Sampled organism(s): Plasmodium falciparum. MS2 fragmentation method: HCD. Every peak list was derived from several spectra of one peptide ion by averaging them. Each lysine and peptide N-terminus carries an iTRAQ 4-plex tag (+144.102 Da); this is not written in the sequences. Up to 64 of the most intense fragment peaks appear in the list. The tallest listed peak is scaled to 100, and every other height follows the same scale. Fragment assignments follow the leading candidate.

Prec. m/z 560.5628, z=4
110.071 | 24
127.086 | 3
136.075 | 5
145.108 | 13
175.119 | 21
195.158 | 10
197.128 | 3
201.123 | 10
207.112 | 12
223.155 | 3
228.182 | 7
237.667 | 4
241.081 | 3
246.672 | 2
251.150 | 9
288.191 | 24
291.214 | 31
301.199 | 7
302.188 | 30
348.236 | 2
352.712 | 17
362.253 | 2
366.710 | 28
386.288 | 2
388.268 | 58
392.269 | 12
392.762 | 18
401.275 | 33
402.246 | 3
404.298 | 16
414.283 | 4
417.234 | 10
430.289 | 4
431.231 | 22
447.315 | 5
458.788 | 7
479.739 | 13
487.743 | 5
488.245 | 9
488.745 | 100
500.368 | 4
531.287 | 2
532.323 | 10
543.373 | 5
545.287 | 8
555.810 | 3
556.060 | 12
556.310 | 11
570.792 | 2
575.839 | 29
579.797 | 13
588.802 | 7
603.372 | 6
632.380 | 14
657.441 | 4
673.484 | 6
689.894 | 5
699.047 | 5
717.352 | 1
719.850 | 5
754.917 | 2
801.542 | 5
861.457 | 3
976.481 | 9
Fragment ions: 175.119 y1 | 447.315 y2 | 673.484 y4 | 801.542 y5 | 401.275 y5++ | 458.788 y6++ | 532.323 y7++ | 575.839 y8++ | 632.380 y9++ | 689.894 y10++ | 237.667 b2++ | 603.372 b3 | 302.188 b3++ | 366.710 b4++ | 861.457 b5 | 431.231 b5++ | 976.481 b6 | 488.745 b6++ | 545.287 b7++ | 588.802 b8++ | 719.850 b10++ | 430.289 y2-NH3 | 543.373 y3-NH3 | 392.762 y5-NH3++ | 479.739 b6-H2O++ | 579.797 b8-H2O++ | 556.060 precursor-H2O++++ | 556.310 precursor-NH3++++ | 201.123 internal-IS | 386.288 internal-LK | 145.108 intact tag
Proposed sequence: KGEEEDISFDQILKR, probability 0.99
Molecular formula: C90[13C]9H163N24[15N]3O31